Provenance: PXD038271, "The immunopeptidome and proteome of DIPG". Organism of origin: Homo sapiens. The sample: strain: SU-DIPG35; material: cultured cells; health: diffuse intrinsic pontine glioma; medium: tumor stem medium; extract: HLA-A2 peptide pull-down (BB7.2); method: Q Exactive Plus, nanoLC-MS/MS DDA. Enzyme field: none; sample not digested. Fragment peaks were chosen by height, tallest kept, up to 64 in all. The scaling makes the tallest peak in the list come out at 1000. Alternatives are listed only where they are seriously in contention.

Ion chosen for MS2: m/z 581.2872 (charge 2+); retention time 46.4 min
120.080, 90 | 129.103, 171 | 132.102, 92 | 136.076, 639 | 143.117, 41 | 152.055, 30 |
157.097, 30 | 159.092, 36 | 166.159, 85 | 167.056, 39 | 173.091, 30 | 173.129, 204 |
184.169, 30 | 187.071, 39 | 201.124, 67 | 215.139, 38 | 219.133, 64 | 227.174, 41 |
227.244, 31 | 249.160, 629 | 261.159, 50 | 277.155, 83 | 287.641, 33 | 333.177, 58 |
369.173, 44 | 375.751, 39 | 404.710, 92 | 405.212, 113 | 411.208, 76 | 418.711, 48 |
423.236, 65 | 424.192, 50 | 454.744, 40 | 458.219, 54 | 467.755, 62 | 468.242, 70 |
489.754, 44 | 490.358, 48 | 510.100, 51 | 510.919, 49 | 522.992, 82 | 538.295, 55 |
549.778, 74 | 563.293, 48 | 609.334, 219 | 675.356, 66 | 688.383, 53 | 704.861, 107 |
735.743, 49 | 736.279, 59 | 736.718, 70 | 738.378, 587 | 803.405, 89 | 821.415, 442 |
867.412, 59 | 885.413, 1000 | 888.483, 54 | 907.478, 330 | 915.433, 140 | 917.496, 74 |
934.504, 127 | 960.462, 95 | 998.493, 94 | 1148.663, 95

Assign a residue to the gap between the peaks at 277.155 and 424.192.
The gap equals 147.037 and corresponds to methionine (M) with oxidation, which has a residue mass of 147.035.

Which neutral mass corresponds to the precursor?
A neutral mass of 1160.560 Da follows from (m/z − 1.00728) × 2.

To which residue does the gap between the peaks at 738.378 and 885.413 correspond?
The gap comes to 147.035. The residue that fits is methionine (M) with oxidation, residue mass 147.035.

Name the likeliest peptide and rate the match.
#1 YLM[Oxidation]EARYSL | near certain

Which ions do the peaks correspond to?
y1 = 132.102, Y immonium = 136.076, y2-H2O = 201.124, y2 = 219.133, a2 = 249.160, b2 = 277.155, b3 = 424.192, y4 = 538.295, y5 = 609.334, y6 = 738.378, y7-CH4SO = 821.415, y7-H2O = 867.412, y7 = 885.413, y8-CH4SO = 934.504, y8 = 998.493

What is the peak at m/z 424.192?
m/z 424.192, ion b3, the first 3 residues (YLM), charge 1+.

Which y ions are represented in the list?
y1, y2, y4, y5, y6, y7 and y8.

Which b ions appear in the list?
b2 and b3.